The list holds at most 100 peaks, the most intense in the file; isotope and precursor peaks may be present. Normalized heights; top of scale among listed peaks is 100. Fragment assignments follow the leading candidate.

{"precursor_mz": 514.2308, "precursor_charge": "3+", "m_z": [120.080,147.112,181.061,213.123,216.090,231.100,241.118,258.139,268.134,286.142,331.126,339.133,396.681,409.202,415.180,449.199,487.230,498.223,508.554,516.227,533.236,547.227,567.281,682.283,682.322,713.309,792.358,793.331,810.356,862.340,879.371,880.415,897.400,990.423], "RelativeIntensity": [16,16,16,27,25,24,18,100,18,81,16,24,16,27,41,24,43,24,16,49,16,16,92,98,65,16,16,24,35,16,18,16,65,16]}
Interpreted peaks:
ion	m/z
y1 +K	147.112
y3 +FD	409.202
y5 +GT	567.281
y7 +QD	810.356
y8 +S	897.400
y8 2+	449.199
b2 +[+57.0215]-DL	286.142
b3 +E	415.180
b4 +T	516.227
y7-H2O	792.358
y7-NH3	793.331
y7-H2O 2+	396.681
y8-H2O	879.371
b2-H2O	268.134
b4-H2O	498.223
b6-H2O	713.309
a2	258.139
prec-NH3 3+	508.554
internal SQD	331.126
Imm-F	120.080
Likeliest peptide: [+57.0215]-DLETQSQDGTFDK
Certainty: 75%
Lower-ranked matches: none of these (25%)

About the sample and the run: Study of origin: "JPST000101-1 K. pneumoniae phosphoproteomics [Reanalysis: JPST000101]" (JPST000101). The sample originates from Klebsiella pneumoniae. Recorded for this sample: extract: phosphopeptide enrichment. Digestion protease: trypsin. Tandem mass spectra were obtained on TripleTOF 5600.